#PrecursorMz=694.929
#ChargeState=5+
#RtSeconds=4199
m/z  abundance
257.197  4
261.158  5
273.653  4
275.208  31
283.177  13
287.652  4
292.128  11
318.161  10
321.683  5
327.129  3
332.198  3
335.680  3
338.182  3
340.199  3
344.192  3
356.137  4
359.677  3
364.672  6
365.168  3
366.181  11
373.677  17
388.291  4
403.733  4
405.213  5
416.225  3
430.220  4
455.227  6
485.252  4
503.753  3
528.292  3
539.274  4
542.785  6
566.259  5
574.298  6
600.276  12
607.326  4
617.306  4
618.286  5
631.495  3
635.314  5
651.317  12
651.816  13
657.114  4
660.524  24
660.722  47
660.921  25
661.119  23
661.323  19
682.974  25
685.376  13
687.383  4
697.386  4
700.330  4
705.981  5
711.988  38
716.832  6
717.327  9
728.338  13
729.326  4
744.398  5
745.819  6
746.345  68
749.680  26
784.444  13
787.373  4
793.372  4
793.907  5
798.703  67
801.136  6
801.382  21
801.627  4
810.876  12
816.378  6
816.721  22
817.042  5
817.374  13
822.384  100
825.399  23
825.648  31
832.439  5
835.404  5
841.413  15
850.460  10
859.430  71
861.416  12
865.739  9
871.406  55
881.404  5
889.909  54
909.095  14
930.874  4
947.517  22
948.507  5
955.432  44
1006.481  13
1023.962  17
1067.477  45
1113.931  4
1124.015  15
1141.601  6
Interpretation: DGPGKYQLFAFISHMGTSTMC[Carbamidomethyl]GHYVC[Carbamidomethyl]HIKK
Assignment confidence: 0.99
Mods: carbamidomethylation on C21 and carbamidomethylation on C26; Molecular formula: C154H232N42O42S4; Bond coverage: 23 of 29; Taxon: Mus musculus
Marked peaks:
257.197: y2-H2O
261.158: int LF
275.208: y2
283.177: int PGK
292.128: int YQ
327.129: b4
332.198: int LFA
338.182: int ISH
340.199: int GPGK
356.137: int SHM
364.672: b7-H2O(2+)
365.168: b7-NH3(2+)
366.181: int FAF
373.677: b7(2+)
388.291: y3
405.213: int YQL
430.220: b8(2+)
455.227: b5
485.252: int FISH
503.753: b9(2+)
539.274: b10(2+)
542.785: y8(2+)
574.298: int PGKYQ
600.276: b6-H2O
618.286: b6
651.317: y10(2+)
651.816: y10(2+) 13C
660.524: y28(5+)
660.722: y28(5+) 13C
660.921: y28(5+) 13C2
661.119: y28(5+) 13C3
682.974: y17(3+)
685.376: y5
687.383: int PGKYQL
711.988: y18(3+)
716.832: y11(2+)
728.338: b7-H2O
729.326: b7-NH3
746.345: b7
749.680: y19(3+)
784.444: y6
798.703: y20(3+)
810.876: y13(2+)
822.384: y21(3+)
841.413: b8-H2O
859.430: b8
871.406: y22(3+)
881.404: y15-NH3(2+)
889.909: y15(2+)
909.095: y23(3+)
947.517: y7
955.432: y16(2+)
1023.962: y17(2+)
1067.477: y18(2+)
1124.015: y19(2+)
1141.601: y9

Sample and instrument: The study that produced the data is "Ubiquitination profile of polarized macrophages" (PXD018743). The sample material stems from Mus musculus. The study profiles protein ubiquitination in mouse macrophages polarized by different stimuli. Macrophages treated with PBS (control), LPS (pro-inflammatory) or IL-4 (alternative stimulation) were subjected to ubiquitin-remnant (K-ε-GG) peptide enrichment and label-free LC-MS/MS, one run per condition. Sample conditions: material: macrophages; treatment: lipopolysaccharide; extract: K-ε-GG ubiquitin remnant peptide enrichment. Protease: trypsin. Instrument: Q Exactive; fragmentation: HCD.